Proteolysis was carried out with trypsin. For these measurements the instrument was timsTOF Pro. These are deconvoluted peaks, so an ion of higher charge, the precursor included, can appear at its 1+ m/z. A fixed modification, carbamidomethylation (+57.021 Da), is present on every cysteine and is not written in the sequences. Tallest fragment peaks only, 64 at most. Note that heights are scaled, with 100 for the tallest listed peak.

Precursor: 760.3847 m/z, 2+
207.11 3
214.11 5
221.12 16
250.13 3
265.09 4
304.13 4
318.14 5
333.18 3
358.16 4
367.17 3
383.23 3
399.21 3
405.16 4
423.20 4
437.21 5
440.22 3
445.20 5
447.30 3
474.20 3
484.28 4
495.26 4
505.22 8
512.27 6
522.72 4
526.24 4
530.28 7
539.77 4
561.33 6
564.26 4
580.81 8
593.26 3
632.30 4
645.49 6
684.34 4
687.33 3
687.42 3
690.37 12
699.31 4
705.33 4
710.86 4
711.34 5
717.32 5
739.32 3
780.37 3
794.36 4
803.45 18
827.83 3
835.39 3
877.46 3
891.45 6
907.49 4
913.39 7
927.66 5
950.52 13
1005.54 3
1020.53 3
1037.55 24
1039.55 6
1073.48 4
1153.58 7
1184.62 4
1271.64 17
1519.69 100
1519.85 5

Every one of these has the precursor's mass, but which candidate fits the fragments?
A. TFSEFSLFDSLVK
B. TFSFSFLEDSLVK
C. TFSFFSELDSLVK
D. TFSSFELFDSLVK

B - TFSFSFLEDSLVK.

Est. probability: 99%
Annotated peaks:
* 1037.55 = y9
* 803.45 = y7
* 1271.64 = y11
* 221.12 = a2
* 950.52 = y8
* 690.37 = y6
* 561.33 = y5
* 717.32 = b6
* 318.14 = b3-H2O
* 1184.62 = y10
* 358.16 = int. LED
* 495.26 = int. FSFL
* 699.31 = b6-H2O
* 1020.53 = y9-NH3